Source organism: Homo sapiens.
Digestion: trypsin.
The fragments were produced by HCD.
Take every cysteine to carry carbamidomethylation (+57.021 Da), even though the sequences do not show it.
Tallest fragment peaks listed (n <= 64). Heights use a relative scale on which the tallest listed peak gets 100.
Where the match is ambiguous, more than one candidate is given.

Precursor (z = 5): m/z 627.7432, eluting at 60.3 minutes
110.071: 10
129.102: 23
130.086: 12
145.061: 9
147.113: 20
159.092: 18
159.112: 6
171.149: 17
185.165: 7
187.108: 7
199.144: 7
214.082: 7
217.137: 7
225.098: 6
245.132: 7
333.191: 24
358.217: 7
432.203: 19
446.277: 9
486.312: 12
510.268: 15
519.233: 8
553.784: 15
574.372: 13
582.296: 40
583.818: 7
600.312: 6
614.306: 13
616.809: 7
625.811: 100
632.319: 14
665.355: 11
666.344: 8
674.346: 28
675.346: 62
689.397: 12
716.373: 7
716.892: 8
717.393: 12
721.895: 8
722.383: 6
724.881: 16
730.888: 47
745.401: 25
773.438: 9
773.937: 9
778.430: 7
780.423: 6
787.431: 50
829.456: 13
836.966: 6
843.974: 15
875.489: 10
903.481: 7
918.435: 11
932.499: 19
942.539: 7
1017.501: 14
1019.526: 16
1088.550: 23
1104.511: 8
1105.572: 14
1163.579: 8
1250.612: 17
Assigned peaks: {"147.113": "y1", "333.191": "y2", "446.277": "y3", "574.372": "y4", "689.397": "y5", "932.499": "y7", "1019.526": "y8", "510.268": "y8++", "553.784": "y9++", "1163.579": "y10", "582.296": "y10++", "1250.612": "y11", "625.811": "y11++", "675.346": "y12++", "724.881": "y13++", "778.430": "y21+++", "432.203": "b3", "519.233": "b4", "632.319": "b5", "745.401": "b6", "903.481": "b8", "1088.550": "b10", "674.346": "b12++", "730.888": "b13++", "787.431": "b14++", "843.974": "b15++", "129.102": "y1-H2O", "130.086": "y1-NH3", "616.809": "y11-H2O++", "666.344": "y12-H2O++", "716.373": "y13-NH3++", "829.456": "y15-NH3++", "614.306": "b5-H2O", "600.312": "b11-NH3++", "722.383": "b13-NH3++", "145.061": "SG internal", "159.112": "VS-CO internal", "171.149": "VV-CO internal", "187.108": "VS internal", "199.144": "VV internal", "217.137": "ML-CO internal", "225.098": "HS internal", "245.132": "ML internal", "358.217": "MLI internal", "486.312": "KMLI internal", "110.071": "Imm-H", "159.092": "Imm-W"}
Sequences that fit:
  FFHSLLGTNAKMLIIVVSGSSGWDKLWK | high
Modifications: none
Elemental formula: C148H228N36O37S
Theoretical neutral mass: 3133.6787 Da
Precursor error: +0.3 ppm
Species: Homo sapiens
Measured neutral mass: 3133.680 Da